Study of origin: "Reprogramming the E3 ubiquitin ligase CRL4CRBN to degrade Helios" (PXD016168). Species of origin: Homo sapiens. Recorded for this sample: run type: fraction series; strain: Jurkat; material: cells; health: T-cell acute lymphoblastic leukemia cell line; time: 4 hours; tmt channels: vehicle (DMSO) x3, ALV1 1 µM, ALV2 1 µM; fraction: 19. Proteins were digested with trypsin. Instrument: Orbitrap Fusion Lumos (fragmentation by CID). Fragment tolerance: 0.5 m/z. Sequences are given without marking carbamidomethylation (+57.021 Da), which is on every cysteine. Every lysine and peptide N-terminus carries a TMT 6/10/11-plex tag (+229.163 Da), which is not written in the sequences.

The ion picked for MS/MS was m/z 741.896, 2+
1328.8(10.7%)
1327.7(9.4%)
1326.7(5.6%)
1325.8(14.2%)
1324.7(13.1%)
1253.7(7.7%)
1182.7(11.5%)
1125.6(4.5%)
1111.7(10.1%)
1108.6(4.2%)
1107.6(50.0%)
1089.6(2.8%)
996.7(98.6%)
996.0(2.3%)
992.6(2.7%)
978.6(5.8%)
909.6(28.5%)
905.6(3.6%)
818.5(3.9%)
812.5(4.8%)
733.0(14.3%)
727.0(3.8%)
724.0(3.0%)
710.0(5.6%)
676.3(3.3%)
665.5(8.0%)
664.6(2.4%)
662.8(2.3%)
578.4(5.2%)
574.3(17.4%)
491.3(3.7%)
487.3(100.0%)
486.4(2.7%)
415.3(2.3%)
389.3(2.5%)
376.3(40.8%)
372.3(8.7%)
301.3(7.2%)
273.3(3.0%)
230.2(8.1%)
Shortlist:
  AADSPFSSDK, 99%
Modifications: only the fixed ones
Molecular formula: C59[13C]8H105N13[15N]2O22
Matched intensity: 81%
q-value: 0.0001
Protein's organism: Homo sapiens
Observed mass: 1481.777 Da
Annotation:
b3: 487.3
y7: 996.7
b9: 1107.6
y1: 376.3
y6: 909.6
b4: 574.3
precursor-H2O++: 733.0
y9: 1182.7
y8: 1111.7
b2: 372.3
y4: 665.5
b1: 301.3
y7-H2O: 978.6
y3: 578.4
y5: 812.5
b9 iso1: 1108.6
b6: 818.5
y2: 491.3
b7: 905.6
a1: 273.3
b9-H2O: 1089.6
b8: 992.6